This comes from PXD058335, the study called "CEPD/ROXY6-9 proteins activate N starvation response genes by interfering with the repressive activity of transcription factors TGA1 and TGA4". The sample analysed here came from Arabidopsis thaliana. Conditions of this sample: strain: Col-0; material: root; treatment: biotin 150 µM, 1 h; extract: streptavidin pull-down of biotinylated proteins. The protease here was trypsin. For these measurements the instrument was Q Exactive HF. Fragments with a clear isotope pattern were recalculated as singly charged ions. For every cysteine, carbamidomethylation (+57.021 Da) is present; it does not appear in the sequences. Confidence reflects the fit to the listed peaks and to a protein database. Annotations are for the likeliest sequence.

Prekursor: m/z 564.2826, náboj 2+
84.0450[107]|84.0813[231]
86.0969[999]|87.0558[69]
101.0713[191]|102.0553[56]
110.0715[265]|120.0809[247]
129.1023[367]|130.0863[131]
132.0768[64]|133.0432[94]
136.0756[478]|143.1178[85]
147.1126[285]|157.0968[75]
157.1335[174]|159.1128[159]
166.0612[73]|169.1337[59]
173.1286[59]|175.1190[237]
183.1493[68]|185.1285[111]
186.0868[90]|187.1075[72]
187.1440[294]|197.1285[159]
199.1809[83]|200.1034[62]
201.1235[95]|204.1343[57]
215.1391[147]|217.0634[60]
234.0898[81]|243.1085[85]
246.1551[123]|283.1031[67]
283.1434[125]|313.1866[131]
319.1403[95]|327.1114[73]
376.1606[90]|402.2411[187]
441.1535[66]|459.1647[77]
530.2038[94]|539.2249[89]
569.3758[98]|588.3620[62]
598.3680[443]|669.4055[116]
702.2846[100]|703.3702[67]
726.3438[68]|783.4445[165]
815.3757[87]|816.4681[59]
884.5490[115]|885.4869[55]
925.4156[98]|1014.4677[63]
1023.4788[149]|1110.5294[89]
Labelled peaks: [(175.12, "y1"), (246.16, "y2"), (402.24, "y4"), (598.37, "y6"), (669.41, "y7"), (783.44, "y8"), (217.06, "b2"), (459.16, "b4"), (530.20, "b5"), (327.11, "b3-H2O"), (441.15, "b4-H2O"), (84.05, "Q-NH3 immonium"), (87.06, "N immonium"), (101.07, "Q immonium")]
Rank 1: [Formyl]-MGQNAPVGVAR
Match confidence: favoured, 75%
Measured neutral mass: 1126.551 Da